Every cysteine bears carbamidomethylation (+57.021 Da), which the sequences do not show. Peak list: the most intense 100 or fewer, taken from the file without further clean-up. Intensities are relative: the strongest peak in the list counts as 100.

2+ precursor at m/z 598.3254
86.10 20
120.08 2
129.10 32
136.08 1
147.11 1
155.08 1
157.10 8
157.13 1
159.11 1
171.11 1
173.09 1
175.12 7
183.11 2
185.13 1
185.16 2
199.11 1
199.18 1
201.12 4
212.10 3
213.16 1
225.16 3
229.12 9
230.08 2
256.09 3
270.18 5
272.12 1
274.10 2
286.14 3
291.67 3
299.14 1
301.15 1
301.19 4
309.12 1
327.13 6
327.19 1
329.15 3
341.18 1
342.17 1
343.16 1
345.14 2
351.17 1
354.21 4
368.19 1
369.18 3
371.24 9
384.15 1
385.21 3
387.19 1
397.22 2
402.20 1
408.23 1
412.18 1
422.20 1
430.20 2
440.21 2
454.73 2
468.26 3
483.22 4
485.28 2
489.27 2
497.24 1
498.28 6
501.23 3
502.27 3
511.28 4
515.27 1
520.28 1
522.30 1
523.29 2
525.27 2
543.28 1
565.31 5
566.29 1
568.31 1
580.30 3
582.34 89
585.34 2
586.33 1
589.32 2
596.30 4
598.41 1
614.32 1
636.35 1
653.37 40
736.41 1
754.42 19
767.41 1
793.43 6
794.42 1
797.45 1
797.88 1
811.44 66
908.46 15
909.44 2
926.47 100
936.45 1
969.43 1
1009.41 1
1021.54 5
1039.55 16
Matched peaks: y1 (175.12) | y3 (371.24) | y4 (485.28) | y5 (582.34) | y6 (653.37) | y6++ (327.19) | y7 (754.42) | y8 (811.44) | y9 (926.47) | y10 (1039.55) | y10++ (520.28) | b2 (157.10) | b3 (270.18) | b4 (385.21) | b6 (543.28) | b7 (614.32) | b11 (1021.54) | y3-NH3 (354.21) | y4-NH3 (468.26) | y5-NH3 (565.31) | y6-NH3 (636.35) | y7-H2O (736.41) | y8-H2O (793.43) | y8-NH3 (794.42) | y8-H2O++ (397.22) | y9-H2O (908.46) | y9-NH3 (909.44) | y9-H2O++ (454.73) | y10-H2O++ (511.28) | b6-H2O (525.27) | b7-H2O (596.30) | a2 (129.10) | p-H2O++ (589.32) | int TA-H2O (155.08) | int TA (173.09) | int VI-CO (185.16) | int IN[Deamidated]-CO (201.12) | int PN (212.10) | int VI (213.16) | int IN[Deamidated] (229.12) | int N[Deamidated]GT-H2O (256.09) | int N[Deamidated]GT (274.10) | int IN[Deamidated]G (286.14) | int N[Deamidated]GTA (345.14) | int IN[Deamidated]GT (387.19) | int PNPV (408.23) | L/I immonium (86.10)
Top candidate: GVIN[Deamidated]GTAPNPVR
Confidence: 0.99
Modified residues: deamidation on N4 | Chemical formula: C51H86N16O17 | Precursor mass error: +0.5 ppm | Share of listed intensity explained: 85% | Cleavages seen: 9 of 11 | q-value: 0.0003 | From protein: Epimerase protein SDR39U1 chloroplastic (KIW84_074170, A0A9D4ZWI0) | Stretches of unproven order: G1-V2, P10-V11

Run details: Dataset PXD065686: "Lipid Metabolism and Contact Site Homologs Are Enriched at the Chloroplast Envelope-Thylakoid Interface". The material is from Lathyrus oleraceus. Experimental condition: material: chloroplast membrane fraction; extract: sucrose gradient membrane fraction, in-gel tryptic digest. Proteolysis was carried out with trypsin. Instrument used: Orbitrap Eclipse.